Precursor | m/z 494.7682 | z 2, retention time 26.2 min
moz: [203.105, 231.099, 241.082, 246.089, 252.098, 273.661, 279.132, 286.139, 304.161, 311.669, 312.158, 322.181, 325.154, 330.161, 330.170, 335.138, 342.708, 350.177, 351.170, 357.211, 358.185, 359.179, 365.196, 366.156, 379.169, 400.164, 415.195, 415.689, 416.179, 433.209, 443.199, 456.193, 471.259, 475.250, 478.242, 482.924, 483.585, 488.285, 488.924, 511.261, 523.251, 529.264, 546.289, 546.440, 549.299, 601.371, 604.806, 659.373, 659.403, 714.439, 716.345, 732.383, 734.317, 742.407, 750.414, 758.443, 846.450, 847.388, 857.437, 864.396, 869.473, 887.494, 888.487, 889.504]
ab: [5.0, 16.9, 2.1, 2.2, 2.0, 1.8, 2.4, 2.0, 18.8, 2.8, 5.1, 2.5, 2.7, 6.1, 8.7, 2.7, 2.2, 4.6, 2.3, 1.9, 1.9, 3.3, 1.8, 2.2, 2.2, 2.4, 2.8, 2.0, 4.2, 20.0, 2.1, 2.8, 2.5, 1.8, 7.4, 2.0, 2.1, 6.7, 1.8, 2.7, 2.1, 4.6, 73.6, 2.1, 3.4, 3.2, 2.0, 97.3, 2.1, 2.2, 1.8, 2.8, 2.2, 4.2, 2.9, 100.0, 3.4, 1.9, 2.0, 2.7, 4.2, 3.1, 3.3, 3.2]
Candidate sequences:
1) TEVILEER (confidence 99%)
Modifications: none
Chemical formula: C42H73N11O16
Intensity explained: 73%
Bonds covered: 6 of 7
Ions assigned: 203.105 is a2+, 231.099 is b2+, 304.161 is y2+, 312.158 is b3-H2O+, 330.170 is b3+, 415.195 is y3-H2O+, 416.179 is y3-NH3+, 433.209 is y3+, 529.264 is y4-NH3+, 546.289 is y4+, 659.373 is y5+, 758.443 is y6+, 869.473 is y7-H2O+, 887.494 is y7+

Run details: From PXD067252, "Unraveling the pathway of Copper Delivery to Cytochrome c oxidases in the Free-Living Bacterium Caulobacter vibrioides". Source organism: Caulobacter vibrioides NA1000. Conditions of this sample: strain: NA1000; material: whole cells. Proteins were cut into peptides with trypsin. Data were collected on timsTOF Pro.